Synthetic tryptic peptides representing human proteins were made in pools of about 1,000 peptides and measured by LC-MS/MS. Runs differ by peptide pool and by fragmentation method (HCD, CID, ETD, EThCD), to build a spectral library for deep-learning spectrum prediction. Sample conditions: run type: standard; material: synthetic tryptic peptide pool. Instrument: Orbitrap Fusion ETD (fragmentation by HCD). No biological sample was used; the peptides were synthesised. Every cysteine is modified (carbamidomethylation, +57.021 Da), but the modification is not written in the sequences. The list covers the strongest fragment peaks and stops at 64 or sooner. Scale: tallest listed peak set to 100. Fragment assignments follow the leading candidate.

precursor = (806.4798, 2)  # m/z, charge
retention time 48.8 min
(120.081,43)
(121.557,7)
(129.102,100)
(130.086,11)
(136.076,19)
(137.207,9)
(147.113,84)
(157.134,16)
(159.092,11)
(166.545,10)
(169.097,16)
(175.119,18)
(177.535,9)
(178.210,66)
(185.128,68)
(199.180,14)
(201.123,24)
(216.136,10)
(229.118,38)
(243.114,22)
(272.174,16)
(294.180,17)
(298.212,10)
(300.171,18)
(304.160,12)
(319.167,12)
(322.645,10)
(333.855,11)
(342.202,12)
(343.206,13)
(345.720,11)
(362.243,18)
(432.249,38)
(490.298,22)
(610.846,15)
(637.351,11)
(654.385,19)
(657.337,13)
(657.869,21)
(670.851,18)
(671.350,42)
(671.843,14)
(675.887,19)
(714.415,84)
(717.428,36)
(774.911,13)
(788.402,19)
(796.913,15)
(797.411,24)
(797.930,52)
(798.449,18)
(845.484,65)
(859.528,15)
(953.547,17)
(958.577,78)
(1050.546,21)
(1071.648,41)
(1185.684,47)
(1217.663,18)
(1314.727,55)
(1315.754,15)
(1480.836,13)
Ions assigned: 147.113 (y1 +K) | 362.243 (y3 +SK) | 490.298 (y4 +Q) | 717.428 (y6 +NI) | 845.484 (y7 +Q) | 958.577 (y8 +L) | 1071.648 (y9 +L) | 1185.684 (y10 +N) | 1314.727 (y11 +E) | 657.869 (y11^2) | 714.415 (y12^2 +L) | 185.128 (b2 +AL) | 298.212 (b3 +L) | 654.385 (b6 +ENL) | 129.102 (y1-18) | 130.086 (y1-17) | 637.351 (b6-17) | 157.134 (a2) | 216.136 (int(SK))
Likeliest peptide: ALLENLLQNIQSKK
Chance of being right: 99%
PTMs: none
Explained intensity: 49%
Residues whose order the peaks leave open: A1-L2, N9-I10, S12-K13